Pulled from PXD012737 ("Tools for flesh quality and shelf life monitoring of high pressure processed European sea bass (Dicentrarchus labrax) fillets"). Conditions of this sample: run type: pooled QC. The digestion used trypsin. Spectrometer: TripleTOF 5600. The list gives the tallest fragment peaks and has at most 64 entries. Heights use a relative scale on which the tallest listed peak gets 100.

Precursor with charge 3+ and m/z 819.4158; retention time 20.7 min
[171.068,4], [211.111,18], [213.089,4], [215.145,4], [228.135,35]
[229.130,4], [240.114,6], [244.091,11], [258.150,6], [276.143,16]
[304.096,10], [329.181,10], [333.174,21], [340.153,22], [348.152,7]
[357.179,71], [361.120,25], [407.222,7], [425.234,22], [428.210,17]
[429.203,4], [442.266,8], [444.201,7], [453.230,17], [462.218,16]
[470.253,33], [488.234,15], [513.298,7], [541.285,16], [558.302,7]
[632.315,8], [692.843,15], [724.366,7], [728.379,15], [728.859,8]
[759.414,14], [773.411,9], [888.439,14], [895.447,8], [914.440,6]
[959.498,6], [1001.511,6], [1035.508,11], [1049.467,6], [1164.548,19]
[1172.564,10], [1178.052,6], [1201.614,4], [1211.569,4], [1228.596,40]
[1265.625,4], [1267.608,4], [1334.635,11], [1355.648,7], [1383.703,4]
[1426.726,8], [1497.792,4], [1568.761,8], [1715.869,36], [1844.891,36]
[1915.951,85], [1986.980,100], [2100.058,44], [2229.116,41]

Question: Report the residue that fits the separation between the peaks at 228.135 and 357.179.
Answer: Between the peaks lies a gap of 129.044, matching glutamate (E), for which the residue mass is 129.043.

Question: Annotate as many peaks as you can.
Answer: 1986.98 -> y18, 1915.95 -> y17, 357.18 -> b3, 2100.06 -> y19, 2229.12 -> y20, 1228.60 -> y11, 1844.89 -> y16, 1715.87 -> y15, 228.14 -> b2, 470.25 -> b4, 340.15 -> b3-NH3, 333.17 -> y3, 211.11 -> b2-NH3, 428.21 -> internal-NELA, 453.23 -> b4-NH3, 462.22 -> y4, 692.84 -> y12++, 888.44 -> b8, 244.09 -> internal-NE, 329.18 -> a3, 632.32 -> y6, 442.27 -> a4, 348.15 -> internal-AEF, 444.20 -> y4-H2O, 914.44 -> y16-NH3++, 258.15 -> y2-H2O, 1001.51 -> b9, 1211.57 -> y11-NH3

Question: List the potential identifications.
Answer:
- LNELAAEFIARPQNQEAVEGEK	0.99